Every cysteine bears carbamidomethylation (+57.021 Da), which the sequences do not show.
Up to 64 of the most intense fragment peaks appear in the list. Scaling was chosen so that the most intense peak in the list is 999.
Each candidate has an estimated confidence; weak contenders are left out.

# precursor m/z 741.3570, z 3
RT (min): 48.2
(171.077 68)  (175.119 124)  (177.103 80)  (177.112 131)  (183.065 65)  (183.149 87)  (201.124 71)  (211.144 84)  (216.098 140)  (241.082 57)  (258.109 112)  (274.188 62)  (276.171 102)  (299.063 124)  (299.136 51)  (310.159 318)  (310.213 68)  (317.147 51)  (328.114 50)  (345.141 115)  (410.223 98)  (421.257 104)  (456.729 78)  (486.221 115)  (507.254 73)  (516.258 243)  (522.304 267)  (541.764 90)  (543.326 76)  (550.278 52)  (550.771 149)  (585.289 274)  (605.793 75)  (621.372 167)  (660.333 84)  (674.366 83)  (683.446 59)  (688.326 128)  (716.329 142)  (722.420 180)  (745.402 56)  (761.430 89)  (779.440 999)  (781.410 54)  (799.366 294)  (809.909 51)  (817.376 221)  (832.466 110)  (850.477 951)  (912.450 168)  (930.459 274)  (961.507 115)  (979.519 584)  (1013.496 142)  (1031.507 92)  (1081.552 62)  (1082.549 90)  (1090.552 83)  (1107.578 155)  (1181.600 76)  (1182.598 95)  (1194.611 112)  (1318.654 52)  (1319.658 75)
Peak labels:
y1 +R: 175.119
y5: 543.326
y6 +M: 674.366
y7 +A: 745.402
y11: 1181.600
y12 +H: 1318.654
y18^3+: 660.333
a3: 216.098
y11 isotope: 1182.598
y12 isotope: 1319.658
Rank 1: GDADFVDAIHTSTFAMGTPIR - fairly high
Modifications: none
Chemical formula: C97H148N26O32S
Precursor error: +0.8 ppm
Bond coverage: 7 of 20
Neutral mass: 2221.049 Da
Residues whose order the peaks leave open: G1-A3, D4-I9, T11-F14, G17-I20

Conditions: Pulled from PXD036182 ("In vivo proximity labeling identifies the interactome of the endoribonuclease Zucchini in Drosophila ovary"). Origin (species): Drosophila melanogaster. Experimental condition: material: ovary; extract: streptavidin-enriched biotinylated peptides. Digestion: trypsin. Spectra were recorded on Orbitrap Eclipse using HCD fragmentation.